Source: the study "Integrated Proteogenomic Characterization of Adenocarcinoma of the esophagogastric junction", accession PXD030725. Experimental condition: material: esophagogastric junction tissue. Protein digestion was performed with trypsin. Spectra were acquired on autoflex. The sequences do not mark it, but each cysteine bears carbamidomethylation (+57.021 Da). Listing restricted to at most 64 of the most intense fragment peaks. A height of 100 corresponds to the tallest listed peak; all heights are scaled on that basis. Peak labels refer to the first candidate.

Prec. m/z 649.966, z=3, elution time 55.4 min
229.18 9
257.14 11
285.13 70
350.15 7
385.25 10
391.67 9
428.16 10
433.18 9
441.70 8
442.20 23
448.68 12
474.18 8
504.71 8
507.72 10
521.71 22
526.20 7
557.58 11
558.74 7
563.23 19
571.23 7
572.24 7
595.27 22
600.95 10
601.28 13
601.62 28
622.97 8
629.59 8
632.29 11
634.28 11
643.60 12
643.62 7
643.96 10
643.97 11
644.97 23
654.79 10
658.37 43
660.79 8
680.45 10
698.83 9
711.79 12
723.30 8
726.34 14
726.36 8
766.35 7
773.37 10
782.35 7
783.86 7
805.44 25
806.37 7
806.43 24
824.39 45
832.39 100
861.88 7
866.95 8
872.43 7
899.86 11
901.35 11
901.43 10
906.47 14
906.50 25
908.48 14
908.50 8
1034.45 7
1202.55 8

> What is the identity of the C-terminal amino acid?
L/I, that is, leucine or isoleucine.

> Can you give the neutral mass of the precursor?
1946.876 Da, calculated as (m/z − 1.00728) × 3.

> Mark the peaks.
  257.14 a_2+
  285.13 b_2+
  385.25 y_3+
  441.70 b_7++
  521.71 b_8++
  563.23 b_9-H2O++
  572.24 b_9++
  600.95 y_14+++
  601.28 y_14+++ isotope
  601.62 y_14+++ 2nd isotope
  634.28 b_5+
  643.97 prec-H2O+++
  658.37 y_5+
  726.36 y_11++
  783.86 y_12++
  805.44 y_6+
  832.39 y_13++
  906.50 y_7+

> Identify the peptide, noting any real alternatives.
{"FHPDHFTCTFCLRPL": "99%"}